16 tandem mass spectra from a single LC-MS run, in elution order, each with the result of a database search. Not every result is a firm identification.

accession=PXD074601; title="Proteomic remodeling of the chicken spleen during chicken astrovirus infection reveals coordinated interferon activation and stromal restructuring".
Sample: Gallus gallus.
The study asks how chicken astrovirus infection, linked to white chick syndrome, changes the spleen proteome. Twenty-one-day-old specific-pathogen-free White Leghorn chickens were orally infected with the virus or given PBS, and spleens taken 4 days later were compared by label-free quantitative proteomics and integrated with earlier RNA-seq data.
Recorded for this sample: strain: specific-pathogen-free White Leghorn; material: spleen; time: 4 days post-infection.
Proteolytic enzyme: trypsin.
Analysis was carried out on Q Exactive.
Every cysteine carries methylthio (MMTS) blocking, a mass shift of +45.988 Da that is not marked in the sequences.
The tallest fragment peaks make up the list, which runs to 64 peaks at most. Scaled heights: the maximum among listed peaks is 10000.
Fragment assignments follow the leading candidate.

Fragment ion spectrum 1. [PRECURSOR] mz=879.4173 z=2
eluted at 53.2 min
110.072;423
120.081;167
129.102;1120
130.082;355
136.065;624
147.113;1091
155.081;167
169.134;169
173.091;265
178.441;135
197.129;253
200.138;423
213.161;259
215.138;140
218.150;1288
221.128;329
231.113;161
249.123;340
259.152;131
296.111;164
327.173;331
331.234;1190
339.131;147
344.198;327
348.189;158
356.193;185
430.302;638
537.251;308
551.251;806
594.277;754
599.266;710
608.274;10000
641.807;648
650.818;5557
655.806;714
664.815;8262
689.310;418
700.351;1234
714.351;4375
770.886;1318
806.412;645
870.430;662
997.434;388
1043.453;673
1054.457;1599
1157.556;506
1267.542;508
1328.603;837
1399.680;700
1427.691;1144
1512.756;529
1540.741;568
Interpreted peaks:
110.072 imm(H)
120.081 imm(F)
129.102 y1-H2O
147.113 y1
221.128 a2
231.113 b2-H2O
249.123 b2
344.198 b3-H2O
348.189 y3
689.310 y13-H2O++
997.434 y9
1054.457 y10
Call: FTIQNVGPQHDGDNSK at M+1 - high
Calculated mass: 1755.8176 Da
Bond coverage: 5 of 15

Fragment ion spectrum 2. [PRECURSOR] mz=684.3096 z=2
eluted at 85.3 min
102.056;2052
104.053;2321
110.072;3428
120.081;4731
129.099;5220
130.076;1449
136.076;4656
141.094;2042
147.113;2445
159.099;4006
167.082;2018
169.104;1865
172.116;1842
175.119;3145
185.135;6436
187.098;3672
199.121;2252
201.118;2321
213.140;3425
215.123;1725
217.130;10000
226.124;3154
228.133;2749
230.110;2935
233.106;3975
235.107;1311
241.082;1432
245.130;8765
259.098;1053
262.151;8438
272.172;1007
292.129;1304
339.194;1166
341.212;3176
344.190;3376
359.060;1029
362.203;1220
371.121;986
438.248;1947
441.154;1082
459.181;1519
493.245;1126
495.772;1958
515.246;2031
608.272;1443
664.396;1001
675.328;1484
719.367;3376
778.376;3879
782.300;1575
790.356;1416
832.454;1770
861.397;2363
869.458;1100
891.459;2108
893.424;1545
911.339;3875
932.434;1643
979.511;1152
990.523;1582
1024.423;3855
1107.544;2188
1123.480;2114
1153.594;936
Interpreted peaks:
102.056 imm(E)
104.053 imm(M)
175.119 y1
245.130 b2
262.151 y2
782.300 y6
911.339 y7
1024.423 y8
1123.480 y9
Call: MLVIEQCQN[Deamidated]SR - high
Calculated mass: 1366.6043 Da
Precursor error: +0.2 ppm
Bond coverage: 6 of 10

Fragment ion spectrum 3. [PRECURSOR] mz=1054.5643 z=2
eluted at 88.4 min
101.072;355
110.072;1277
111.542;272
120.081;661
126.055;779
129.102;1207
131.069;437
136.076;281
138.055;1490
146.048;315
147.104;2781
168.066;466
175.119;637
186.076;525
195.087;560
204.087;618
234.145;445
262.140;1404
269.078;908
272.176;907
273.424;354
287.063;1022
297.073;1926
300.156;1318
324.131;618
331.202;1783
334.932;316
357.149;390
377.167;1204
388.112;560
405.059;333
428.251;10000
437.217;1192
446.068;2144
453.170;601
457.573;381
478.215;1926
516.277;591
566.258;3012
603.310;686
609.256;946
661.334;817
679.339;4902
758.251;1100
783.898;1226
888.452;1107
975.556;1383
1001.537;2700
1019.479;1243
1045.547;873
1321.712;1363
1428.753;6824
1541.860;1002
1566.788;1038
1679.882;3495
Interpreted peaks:
110.072 imm(H)
129.102 y1-H2O
195.087 int(GH)
234.145 y2
300.156 b3
324.131 int(EGH)
331.202 y3
428.251 y4
437.217 b4
453.170 int(EGHE)
566.258 b5
661.334 b6-H2O
679.339 b6
783.898 b14++
975.556 y9
1019.479 b9
1045.547 prec-NH3++
1541.860 y14
1566.788 b14
1679.882 b15
Call: LEGHELPNELPSHLLPPSK at M+1 - very high
Calculated mass: 2106.1110 Da
Bond coverage: 10 of 18

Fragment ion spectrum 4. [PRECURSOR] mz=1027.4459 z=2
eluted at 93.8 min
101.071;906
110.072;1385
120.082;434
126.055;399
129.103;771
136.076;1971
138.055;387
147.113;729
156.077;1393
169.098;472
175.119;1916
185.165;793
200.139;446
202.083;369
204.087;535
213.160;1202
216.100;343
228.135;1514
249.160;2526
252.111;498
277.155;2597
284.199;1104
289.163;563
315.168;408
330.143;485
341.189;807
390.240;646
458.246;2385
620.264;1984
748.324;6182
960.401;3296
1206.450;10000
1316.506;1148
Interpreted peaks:
101.071 imm(Q)
136.076 imm(Y)
169.098 int(AP)
175.119 y1
200.139 int(IN-CO)
202.083 int(NS)
228.135 int(IN)
249.160 a2
277.155 b2
315.168 int(INS)
330.143 int(NSQ)
390.240 b3
620.264 y5
748.324 y7
960.401 y9
1206.450 y11
Call: YIINSQQPCPN[Deamidated]GAPACQR at M+1 - moderate

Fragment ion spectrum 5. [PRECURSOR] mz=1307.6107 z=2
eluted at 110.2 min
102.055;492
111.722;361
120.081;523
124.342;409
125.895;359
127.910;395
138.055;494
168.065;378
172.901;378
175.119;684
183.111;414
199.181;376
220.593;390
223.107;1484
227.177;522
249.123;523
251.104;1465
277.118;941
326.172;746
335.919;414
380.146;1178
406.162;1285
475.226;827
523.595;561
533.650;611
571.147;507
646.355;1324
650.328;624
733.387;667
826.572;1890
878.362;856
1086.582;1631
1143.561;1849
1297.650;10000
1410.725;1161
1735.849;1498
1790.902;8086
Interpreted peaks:
102.055 imm(E)
120.081 imm(F)
249.123 a2
277.118 b2
326.172 int(PEV)
406.162 b3
646.355 y6
733.387 y7
1143.561 y11
1297.650 y13
1410.725 y14
Call: FEEVEDEPEVIPGPPSESPGMLTK at M+1 - high
Calculated mass: 2612.2204 Da
Bond coverage: 7 of 23

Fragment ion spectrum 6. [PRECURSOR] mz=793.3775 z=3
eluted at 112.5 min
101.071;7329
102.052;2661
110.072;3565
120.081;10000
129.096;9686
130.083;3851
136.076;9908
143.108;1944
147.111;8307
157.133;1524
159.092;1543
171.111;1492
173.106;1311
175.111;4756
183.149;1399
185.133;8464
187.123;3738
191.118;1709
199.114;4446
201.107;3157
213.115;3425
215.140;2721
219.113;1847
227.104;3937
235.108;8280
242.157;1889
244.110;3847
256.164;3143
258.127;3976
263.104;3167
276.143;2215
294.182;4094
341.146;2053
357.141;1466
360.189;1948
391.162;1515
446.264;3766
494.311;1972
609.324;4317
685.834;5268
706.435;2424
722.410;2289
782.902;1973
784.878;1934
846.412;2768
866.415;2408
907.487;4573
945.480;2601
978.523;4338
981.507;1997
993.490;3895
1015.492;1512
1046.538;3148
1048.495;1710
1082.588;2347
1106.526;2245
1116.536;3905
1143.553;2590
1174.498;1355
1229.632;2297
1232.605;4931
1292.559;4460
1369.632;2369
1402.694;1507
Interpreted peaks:
101.071 imm(Q)
120.081 imm(F)
136.076 imm(Y)
147.111 y1
235.108 a2
263.104 b2
391.162 b3
446.264 y4
609.324 y5
722.410 y6
907.487 y8
978.523 y9
993.490 y17++
1106.526 b19-H2O++
Call: DFQEETIKDYEAGQLYGLEK at M+2 - high
Calculated mass: 2375.1169 Da
Bond coverage: 8 of 19

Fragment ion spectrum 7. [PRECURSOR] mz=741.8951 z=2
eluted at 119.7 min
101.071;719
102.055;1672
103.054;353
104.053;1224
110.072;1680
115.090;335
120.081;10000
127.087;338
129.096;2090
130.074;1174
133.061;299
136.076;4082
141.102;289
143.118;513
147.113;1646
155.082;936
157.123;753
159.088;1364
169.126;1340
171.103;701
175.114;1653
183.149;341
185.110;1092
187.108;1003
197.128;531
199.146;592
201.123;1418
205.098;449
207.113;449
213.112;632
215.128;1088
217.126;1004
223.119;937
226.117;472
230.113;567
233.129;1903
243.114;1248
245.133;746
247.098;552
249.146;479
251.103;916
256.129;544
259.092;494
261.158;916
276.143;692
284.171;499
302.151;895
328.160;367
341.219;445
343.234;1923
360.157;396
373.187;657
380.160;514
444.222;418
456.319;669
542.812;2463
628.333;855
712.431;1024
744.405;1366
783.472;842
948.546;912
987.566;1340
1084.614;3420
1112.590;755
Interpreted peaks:
101.071 imm(Q)
120.081 imm(F)
127.087 int(PG-CO)
136.076 imm(Y)
147.113 y1
155.082 int(PG)
197.128 int(PV)
205.098 int(GF)
251.103 b2
302.151 int(FPG)
328.160 int(AAQG)
343.234 y3
373.187 int(PGFA)
380.160 b3-H2O
444.222 int(PGFAA)
456.319 y4
542.812 y11++
712.431 y7
783.472 y8
987.566 y10
1084.614 y11
Call: YSFPGFAAQGLPVK at M+1 - very high
Calculated mass: 1480.7715 Da
Bond coverage: 8 of 13

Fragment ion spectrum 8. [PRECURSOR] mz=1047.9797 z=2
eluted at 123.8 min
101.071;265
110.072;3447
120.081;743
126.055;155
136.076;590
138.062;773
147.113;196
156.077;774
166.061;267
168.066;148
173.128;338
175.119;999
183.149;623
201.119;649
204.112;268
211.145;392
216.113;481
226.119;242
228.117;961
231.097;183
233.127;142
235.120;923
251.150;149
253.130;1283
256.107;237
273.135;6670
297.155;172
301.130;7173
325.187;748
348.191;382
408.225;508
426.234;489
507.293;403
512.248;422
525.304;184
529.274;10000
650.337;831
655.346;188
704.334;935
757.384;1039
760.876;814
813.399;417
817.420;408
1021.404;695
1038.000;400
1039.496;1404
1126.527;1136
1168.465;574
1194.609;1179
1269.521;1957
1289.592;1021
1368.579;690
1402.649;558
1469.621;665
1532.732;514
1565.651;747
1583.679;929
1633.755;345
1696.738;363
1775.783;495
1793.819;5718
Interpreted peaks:
101.071 imm(Q)
110.072 imm(H)
120.081 imm(F)
136.076 imm(Y)
175.119 y1
183.149 int(PL-CO)
211.145 int(PL)
226.119 int(PQ)
273.135 a2
301.130 b2
325.187 int(PLN)
348.191 int(VTF)
426.234 int(PLNT)
512.248 y4-NH3
525.304 int(PLNTV)
529.274 y4
757.384 y6
1021.404 y8
1168.465 y9
1269.521 y10
1368.579 y11
1469.621 y12
1565.651 b13
1583.679 y13
1696.738 y14
1775.783 y15-H2O
1793.819 y15
Call: HYPLNTVTFCDLDPQER at M+1 - very high
Calculated mass: 2092.9346 Da
Bond coverage: 11 of 16

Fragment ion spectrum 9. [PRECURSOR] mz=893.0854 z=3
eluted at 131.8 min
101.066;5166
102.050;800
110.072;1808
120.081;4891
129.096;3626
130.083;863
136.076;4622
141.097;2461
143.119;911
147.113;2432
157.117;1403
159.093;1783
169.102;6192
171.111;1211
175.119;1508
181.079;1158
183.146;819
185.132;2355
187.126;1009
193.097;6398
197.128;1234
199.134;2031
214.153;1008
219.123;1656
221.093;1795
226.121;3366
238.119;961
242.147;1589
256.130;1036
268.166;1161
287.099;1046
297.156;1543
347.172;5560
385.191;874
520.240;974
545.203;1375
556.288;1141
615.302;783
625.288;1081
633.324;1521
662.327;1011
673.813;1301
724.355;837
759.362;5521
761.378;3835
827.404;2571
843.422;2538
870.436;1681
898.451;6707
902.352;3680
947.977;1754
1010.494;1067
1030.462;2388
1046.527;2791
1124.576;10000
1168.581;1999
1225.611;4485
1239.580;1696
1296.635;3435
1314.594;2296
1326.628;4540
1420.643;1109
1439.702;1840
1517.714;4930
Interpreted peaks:
120.081 imm(F)
136.076 imm(Y)
147.113 y1
193.097 a2
221.093 b2
238.119 int(GPT-H2O)
256.130 int(GPT)
287.099 int(N[Deamidated]GN)
898.451 y16++
902.352 y7
947.977 y17++
1030.462 y8
1314.594 y11
Call: GYEN[Deamidated]GNFVGPTILANVKPNMTCYK - moderate or GYENGN[Deamidated]FVGPTILANVKPNMTCYK - very low

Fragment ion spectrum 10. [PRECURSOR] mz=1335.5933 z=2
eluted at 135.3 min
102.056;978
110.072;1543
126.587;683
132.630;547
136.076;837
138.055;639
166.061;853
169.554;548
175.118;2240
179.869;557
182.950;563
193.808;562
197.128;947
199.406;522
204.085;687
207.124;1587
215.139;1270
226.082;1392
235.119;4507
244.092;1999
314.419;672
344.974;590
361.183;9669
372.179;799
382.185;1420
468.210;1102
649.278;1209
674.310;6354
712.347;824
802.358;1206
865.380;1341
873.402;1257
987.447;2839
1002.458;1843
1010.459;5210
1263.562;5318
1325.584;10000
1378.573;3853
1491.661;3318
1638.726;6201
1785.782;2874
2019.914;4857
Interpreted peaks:
102.056 a1
110.072 imm(H)
136.076 imm(Y)
175.118 y1
207.124 int(PH-CO)
215.139 a2
226.082 int(EN-H2O)
235.119 int(PH)
244.092 int(EN)
361.183 y3
372.179 b3
382.185 int(PHF)
468.210 b4-H2O
649.278 b5
674.310 y6
802.358 y7
865.380 b7-H2O
873.402 y8
987.447 y9
1010.459 y17++
1263.562 y11
1325.584 prec-H2O++
1378.573 y12
1491.661 y13
1638.726 y14
1785.782 y15
2019.914 y17
Call: EIENYPHFFLDFENAQPTDGER at M+2 - high
Calculated mass: 2667.1878 Da
Bond coverage: 13 of 21

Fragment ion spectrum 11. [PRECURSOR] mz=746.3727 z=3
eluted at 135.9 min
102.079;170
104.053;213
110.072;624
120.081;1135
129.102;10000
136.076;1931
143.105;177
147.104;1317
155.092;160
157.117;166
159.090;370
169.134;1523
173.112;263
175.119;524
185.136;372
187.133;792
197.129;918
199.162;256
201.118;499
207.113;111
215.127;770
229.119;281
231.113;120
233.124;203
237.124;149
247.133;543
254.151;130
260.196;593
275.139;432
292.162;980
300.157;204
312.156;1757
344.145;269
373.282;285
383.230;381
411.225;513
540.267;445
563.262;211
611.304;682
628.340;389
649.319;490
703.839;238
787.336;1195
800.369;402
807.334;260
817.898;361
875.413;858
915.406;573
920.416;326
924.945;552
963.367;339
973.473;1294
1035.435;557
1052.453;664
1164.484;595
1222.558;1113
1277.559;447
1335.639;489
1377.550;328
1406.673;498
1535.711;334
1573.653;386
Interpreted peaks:
110.072 imm(H)
129.102 y1-H2O
136.076 imm(Y)
260.196 y2
275.139 b2-NH3
292.162 b2
300.157 int(VEA)
312.156 int(PVD)
344.145 int(DVE)
373.282 y3
411.225 int(PVDV)
540.267 int(PVDVE)
611.304 int(PVDVEA)
649.319 y17+++
703.839 y12++
800.369 y6
817.898 y14++
875.413 b15++
915.406 y7
924.945 y16++
973.473 y17++
1035.435 y8-NH3
1052.453 y8
1222.558 y10
1335.639 y11
1406.673 y12
1535.711 y13
Call: YKPVDVEALGLHDYCDIIK - very high
Calculated mass: 2236.0908 Da
Precursor error: +2.4 ppm
Bond coverage: 13 of 18
Specificity: one end was not made by the enzyme

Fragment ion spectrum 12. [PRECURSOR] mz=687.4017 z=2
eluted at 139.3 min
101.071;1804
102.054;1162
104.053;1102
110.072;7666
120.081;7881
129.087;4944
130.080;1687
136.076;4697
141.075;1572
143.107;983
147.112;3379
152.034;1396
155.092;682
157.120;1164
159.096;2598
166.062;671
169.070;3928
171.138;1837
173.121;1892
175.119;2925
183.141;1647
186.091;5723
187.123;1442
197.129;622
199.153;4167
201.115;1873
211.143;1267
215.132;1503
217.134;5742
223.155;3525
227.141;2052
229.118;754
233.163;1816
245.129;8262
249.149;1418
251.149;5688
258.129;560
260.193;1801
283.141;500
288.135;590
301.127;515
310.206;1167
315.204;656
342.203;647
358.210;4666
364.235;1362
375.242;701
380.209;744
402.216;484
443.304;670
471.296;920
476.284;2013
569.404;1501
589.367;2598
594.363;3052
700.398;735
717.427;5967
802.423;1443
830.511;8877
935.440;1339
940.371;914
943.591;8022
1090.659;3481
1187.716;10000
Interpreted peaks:
101.071 imm(Q)
120.081 imm(F)
175.119 y1
186.091 b2
245.129 y2-NH3
283.141 b3
358.210 y3-NH3
471.296 int(PFLL)
476.284 y4
589.367 y5
594.363 y10++
700.398 y6-NH3
717.427 y6
830.511 y7
943.591 y8
1090.659 y9
1187.716 y10
Call: GQPFLLQLTLSR at M+1 - very high
Calculated mass: 1371.7874 Da
Bond coverage: 8 of 11

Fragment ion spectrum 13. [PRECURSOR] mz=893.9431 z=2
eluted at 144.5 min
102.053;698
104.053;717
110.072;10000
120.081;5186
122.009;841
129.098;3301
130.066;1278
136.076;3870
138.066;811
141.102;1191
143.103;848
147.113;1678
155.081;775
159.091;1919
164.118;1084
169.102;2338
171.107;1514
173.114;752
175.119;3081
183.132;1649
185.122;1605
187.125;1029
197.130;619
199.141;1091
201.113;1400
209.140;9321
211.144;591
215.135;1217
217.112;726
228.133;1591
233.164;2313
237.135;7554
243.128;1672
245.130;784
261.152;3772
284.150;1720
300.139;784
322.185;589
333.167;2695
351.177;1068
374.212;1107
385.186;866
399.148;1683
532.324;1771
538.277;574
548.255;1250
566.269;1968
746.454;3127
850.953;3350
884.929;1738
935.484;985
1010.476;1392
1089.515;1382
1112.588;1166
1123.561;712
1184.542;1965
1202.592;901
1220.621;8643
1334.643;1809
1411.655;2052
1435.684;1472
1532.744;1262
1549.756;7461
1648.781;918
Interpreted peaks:
110.072 imm(H)
120.081 imm(F)
175.119 y1
209.140 a2
211.144 int(PL)
237.135 b2
322.185 y2
333.167 b3-H2O
351.177 b3
532.324 y4
548.255 b5-H2O
566.269 b5
746.454 y6
884.929 prec-NH3++
1010.476 y8
1123.561 y9
1202.592 y10-H2O
1220.621 y10
1334.643 y11
1435.684 y12
1532.744 y13-NH3
1549.756 y13
Call: HVNTNPLCDLTPIFR at M+1 - very high
Calculated mass: 1784.8702 Da
Bond coverage: 10 of 14

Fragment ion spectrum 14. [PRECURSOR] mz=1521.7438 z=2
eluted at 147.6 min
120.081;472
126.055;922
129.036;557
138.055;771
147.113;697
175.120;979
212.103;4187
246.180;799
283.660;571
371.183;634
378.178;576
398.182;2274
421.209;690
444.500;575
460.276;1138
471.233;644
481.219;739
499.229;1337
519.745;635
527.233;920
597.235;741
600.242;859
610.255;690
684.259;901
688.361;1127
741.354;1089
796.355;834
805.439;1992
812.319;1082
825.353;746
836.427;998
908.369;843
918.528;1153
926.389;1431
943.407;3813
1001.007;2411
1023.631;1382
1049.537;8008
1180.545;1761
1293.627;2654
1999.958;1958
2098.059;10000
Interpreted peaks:
120.081 imm(F)
147.113 y1
212.103 int(PN)
246.180 y2
398.182 int(PNW)
421.209 int(PPPE)
460.276 y4
499.229 int(PNWT)
926.389 b8-NH3
943.407 b8
1001.007 y18++
1049.537 y19++
1180.545 y10
1293.627 y11
2098.059 y19
Call: EISDPNWTPPPEATLVLTQDNFDDVVK at M+2 - high
Calculated mass: 3039.4713 Da
Bond coverage: 7 of 26

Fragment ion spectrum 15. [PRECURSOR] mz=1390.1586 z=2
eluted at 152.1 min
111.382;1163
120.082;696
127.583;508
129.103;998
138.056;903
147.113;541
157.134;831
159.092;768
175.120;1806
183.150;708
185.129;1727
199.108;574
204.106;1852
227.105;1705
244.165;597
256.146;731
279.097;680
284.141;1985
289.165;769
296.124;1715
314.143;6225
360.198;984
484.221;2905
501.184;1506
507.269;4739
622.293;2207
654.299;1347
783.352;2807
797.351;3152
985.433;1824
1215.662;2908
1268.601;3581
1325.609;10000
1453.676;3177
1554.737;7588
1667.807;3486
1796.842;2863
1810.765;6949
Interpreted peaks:
120.082 imm(F)
157.134 a2
159.092 imm(W)
175.120 y1
185.129 b2
199.108 int(PT)
227.105 int(EP)
256.146 int(PW-CO)
284.141 int(PW)
289.165 y2
360.198 y3
484.221 int(PWAE)
507.269 y4
622.293 y5
654.299 y12-H2O++
1268.601 y11
1325.609 y12
1453.676 y13
1554.737 y14
1667.807 y15
1796.842 y16
Call: LAEPTDPWAEITQGPSESFVDFANR at M+2 - very high
Calculated mass: 2776.2980 Da
Bond coverage: 12 of 24

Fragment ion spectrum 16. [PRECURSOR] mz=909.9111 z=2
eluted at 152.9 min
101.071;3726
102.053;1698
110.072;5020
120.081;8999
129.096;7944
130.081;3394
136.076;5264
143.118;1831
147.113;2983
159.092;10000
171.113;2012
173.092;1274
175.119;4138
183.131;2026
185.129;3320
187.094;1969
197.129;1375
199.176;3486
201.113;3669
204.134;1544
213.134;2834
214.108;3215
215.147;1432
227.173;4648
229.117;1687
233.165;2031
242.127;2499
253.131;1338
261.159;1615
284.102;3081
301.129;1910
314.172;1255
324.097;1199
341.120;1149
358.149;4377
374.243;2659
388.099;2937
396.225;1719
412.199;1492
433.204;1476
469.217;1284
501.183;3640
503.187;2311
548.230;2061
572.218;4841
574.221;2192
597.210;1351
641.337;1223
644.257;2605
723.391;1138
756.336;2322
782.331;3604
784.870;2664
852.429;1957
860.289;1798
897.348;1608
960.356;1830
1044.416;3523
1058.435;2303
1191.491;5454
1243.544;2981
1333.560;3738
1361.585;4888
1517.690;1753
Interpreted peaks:
120.081 imm(F)
147.113 y1
159.092 imm(W)
204.134 y2
284.102 b2-NH3
301.129 b2
341.120 b3-NH3
358.149 b3
433.204 y4
548.230 y5
782.331 y7
1044.416 y9
1191.491 y10
1517.690 y14
Call: WNGVGIFFDSFDNDGK at M+1 - very high
Calculated mass: 1816.8057 Da
Bond coverage: 9 of 15